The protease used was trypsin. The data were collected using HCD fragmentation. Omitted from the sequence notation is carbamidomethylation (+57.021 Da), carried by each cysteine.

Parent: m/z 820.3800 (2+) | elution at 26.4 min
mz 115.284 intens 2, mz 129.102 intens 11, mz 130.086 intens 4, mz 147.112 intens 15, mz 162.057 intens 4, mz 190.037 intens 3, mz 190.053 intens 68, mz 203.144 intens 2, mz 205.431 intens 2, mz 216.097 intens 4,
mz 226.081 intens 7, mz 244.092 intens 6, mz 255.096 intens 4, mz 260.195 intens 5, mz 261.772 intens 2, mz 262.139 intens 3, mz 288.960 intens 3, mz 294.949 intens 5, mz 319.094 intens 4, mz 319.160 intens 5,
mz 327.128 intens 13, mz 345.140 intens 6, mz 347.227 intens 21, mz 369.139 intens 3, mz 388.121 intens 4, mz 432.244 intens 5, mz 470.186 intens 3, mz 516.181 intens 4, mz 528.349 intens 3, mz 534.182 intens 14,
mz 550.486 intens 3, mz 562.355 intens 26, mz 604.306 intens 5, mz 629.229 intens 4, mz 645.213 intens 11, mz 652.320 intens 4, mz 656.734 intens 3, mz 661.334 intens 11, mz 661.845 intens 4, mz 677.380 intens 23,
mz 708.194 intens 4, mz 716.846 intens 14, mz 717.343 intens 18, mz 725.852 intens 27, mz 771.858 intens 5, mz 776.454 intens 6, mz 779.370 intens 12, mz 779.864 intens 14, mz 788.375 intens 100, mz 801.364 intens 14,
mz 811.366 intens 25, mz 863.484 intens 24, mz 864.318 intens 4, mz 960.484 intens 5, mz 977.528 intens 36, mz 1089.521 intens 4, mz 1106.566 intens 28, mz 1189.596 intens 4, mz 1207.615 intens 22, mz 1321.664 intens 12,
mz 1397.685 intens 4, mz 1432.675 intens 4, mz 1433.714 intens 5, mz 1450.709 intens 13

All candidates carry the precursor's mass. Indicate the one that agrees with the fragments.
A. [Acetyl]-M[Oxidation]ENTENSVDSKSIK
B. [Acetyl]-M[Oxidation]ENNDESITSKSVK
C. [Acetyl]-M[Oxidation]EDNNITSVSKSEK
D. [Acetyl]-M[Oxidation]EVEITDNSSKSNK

Result: A, [Acetyl]-M[Oxidation]ENTENSVDSKSIK.

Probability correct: 0.99
Ions assigned: 129.102 is y1-H2O, 130.086 is y1-NH3, 147.112 is y1, 162.057 is a1, 190.053 is b1, 216.097 is internal NT, 226.081 is internal EN-H2O, 244.092 is internal EN, 255.096 is b2-CH4SO, 260.195 is y2, 319.094 is b2, 327.128 is internal ENT-H2O, 345.140 is internal ENT, 347.227 is y3, 369.139 is b3-CH4SO, 432.244 is y8++, 470.186 is b4-CH4SO, 516.181 is b4-H2O, 534.182 is b4, 562.355 is y5, 604.306 is y11++, 645.213 is b5-H2O, 652.320 is y12-H2O++, 661.334 is y12++, 677.380 is y6, 716.846 is y13-H2O++, 717.343 is y13-NH3++, 725.852 is y13++, 776.454 is y7, 788.375 is precursor-CH4SO++, 811.366 is precursor-H2O++, 863.484 is y8, 864.318 is b7, 960.484 is y9-NH3, 977.528 is y9, 1089.521 is y10-NH3, 1106.566 is y10, 1189.596 is y11-H2O, 1207.615 is y11, 1321.664 is y12, 1432.675 is y13-H2O, 1450.709 is y13